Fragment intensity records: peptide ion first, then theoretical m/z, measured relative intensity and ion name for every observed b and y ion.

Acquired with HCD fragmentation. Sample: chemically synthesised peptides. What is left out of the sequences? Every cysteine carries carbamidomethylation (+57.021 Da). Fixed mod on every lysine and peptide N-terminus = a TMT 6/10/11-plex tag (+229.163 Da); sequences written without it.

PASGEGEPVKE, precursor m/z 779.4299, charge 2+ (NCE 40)
[148.0604,5] y1
[398.2601,30] b2
[485.2921,19] b3
[505.3183,30] y2
[542.3136,10] b4
[671.3562,26] b5
[701.4395,100] y4
[705.9033,29] b10^2
[728.3776,20] b6
[857.4202,63] b7
[887.5035,22] y6
[954.4730,14] b8
[1053.5414,12] b9
[1073.5676,11] y8
[1160.5996,10] y9

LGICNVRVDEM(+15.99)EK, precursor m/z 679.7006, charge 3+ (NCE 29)
[343.2543,23] b1
[376.2757,25] y1
[400.2757,6] b2
[505.3183,11] y2
[513.3598,11] b3
[521.8051,13] b7^2
[571.3393,8] b8^2
[625.8342,4] y8^2
[628.8528,100] b9^2
[652.3537,21] y3
[673.3904,11] b4
[693.3741,23] b10^2
[766.8918,4] b11^2
[781.3963,17] y4
[787.4333,11] b5
[831.4131,4] b12^2
[847.9238,17] y12^2
[886.5018,4] b6
[896.4233,4] y5

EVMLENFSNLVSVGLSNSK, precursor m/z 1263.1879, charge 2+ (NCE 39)
[359.2128,91] b1
[376.2757,41] y1
[458.2812,88] b2
[463.3078,38] y2
[560.3322,4] y9^2
[577.3507,26] y3
[589.3217,100] b3
[664.3827,45] y4
[702.4058,50] b4
[777.4668,12] y5
[831.4484,51] b5
[834.4882,76] y6
[933.5566,20] y7
[945.4913,34] b6
[1020.5887,56] y8
[1092.5597,16] b7
[1119.6571,17] y9
[1179.5917,8] b8
[1232.7412,5] y10
[1293.6346,13] b9
[1406.7188,8] b10
[1433.8162,6] y12
[1505.7871,4] b11